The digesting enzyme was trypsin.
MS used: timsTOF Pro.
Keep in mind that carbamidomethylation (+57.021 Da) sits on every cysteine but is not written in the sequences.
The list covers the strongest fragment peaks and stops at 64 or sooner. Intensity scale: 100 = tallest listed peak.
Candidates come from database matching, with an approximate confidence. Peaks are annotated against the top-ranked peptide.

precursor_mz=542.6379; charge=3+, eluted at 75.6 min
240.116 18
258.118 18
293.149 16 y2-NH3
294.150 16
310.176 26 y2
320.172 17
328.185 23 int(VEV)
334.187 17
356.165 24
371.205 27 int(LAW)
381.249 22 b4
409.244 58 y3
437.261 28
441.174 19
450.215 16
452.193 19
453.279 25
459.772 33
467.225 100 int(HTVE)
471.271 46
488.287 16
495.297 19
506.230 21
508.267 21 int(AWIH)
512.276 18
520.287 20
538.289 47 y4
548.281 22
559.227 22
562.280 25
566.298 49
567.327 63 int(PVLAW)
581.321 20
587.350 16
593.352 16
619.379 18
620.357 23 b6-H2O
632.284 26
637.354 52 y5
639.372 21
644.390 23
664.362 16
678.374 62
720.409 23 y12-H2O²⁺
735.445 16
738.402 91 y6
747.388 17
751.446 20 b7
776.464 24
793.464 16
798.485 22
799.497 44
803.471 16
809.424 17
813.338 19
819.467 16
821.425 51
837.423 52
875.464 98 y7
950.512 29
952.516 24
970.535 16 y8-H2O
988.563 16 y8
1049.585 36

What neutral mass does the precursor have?
1624.892 Da, calculated as (m/z − 1.00728) × 3.

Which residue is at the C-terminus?
K, that is, lysine.

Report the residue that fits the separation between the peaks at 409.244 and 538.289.
Gap: 129.045 | Match: glutamate (E) | Residue mass: 129.043

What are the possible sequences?
APVLAWIHTVEVYK
Confidence: 0.99

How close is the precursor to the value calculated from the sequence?
With a calculated m/z of 542.6398, the error comes to -3.6 ppm.

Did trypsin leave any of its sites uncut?
Zero missed sites.